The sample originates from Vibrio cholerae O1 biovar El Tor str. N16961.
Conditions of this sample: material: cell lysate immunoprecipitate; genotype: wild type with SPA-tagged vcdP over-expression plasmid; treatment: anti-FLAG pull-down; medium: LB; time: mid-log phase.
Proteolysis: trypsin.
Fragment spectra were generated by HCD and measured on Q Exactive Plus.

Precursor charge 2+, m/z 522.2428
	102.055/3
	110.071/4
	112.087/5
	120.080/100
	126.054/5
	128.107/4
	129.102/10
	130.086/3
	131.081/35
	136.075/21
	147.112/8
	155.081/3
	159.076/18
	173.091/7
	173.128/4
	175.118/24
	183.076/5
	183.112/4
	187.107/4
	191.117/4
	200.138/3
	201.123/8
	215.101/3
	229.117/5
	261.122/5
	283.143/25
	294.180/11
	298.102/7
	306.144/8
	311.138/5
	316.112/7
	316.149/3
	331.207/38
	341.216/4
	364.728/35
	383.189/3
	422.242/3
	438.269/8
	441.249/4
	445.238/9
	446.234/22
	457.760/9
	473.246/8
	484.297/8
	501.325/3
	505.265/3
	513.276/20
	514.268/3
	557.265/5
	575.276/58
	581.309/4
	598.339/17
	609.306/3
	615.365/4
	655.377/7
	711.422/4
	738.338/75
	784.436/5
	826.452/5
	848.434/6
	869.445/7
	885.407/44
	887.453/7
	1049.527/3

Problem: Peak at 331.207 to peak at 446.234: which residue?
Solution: Spacing 115.027 -> aspartate (D), residue mass 115.027.

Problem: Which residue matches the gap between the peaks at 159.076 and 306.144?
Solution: Peak-to-peak difference 147.068; matches phenylalanine (F), residue mass 147.068.

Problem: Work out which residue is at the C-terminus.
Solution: Arginine [R].

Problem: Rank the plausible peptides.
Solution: SAFYEDGVR
How sure: 0.99
Not ruled out: nothing close

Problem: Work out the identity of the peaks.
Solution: E immonium (102.055), R-NH3 immonium (112.087), F immonium (120.080), a2 (131.081), Y immonium (136.075), b2 (159.076), y1 (175.118), int FY-CO (283.143), b3 (306.144), int FY (311.138), y3 (331.207), y4 (446.234), y5-H2O (557.265), y5 (575.276), y6 (738.338), y7 (885.407)

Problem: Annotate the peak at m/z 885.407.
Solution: The signal at m/z 885.407 corresponds to y7, namely the last 7 residues (FYEDGVR), charge 1+.

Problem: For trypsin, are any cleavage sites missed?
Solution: No, none.